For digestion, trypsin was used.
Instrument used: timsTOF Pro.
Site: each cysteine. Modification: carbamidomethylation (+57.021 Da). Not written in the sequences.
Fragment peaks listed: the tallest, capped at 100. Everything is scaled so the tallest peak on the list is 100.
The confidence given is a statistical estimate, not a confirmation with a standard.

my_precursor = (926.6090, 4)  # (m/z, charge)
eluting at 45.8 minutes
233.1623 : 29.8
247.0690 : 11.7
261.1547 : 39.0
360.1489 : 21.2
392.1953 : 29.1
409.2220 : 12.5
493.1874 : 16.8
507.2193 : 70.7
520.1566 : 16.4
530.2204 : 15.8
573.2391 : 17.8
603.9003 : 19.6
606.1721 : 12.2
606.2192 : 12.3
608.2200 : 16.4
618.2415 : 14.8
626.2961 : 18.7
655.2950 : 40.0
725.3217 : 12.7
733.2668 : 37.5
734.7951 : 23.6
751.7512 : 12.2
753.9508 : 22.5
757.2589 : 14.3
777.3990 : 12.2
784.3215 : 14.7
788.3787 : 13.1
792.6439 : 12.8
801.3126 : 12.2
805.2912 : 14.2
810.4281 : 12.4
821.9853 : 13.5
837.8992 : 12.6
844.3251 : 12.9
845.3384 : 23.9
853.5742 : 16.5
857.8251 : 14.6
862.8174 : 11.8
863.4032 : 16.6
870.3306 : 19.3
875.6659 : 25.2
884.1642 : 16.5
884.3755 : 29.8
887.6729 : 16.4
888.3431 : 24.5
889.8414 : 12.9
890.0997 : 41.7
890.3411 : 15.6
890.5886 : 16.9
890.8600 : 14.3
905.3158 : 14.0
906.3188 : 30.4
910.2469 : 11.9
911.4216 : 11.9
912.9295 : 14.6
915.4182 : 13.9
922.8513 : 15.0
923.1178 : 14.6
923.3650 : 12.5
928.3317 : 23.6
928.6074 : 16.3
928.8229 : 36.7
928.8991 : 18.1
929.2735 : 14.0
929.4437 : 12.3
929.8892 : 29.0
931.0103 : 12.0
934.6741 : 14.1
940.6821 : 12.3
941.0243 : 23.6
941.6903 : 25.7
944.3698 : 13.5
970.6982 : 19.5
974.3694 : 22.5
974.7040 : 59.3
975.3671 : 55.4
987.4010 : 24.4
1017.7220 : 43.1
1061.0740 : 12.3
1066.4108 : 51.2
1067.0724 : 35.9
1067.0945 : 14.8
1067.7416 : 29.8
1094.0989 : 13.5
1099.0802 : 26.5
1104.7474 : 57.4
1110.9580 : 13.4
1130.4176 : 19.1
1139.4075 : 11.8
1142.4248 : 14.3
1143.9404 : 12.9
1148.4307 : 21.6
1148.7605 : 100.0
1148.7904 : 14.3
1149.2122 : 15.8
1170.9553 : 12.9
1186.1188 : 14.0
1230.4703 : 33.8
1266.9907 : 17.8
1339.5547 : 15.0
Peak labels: a2 at 233.1623, b2 at 261.1547, b3 at 392.1953, DFET internal at 493.1874, b4 at 507.2193, y4 at 573.2391, y5 at 733.2668, y11-NH3 2+ at 751.7512, y18 3+ at 753.9508, y21 3+ at 844.3251, y13 2+ at 845.3384, y6 at 870.3306, b7 at 884.3755, y29 4+ at 889.8414, y29 4+ 13C at 890.0997, y23 3+ at 940.6821, y23 3+ 13C at 941.0243, y24 3+ at 974.3694, y24 3+ 13C at 974.7040, y26 3+ at 1066.4108, y27 3+ at 1104.7474, y18 2+ at 1130.4176, y28 3+ at 1148.4307, y29 3+ at 1186.1188, y20 2+ at 1230.4703
Proposed peptide: FLMDFETCEASIECSGHGICNNFNHCHCEK (0.90)
Elemental formula: C152H223N45O52S6
Mass error: -12.0 ppm
Bonds covered: 13 of 29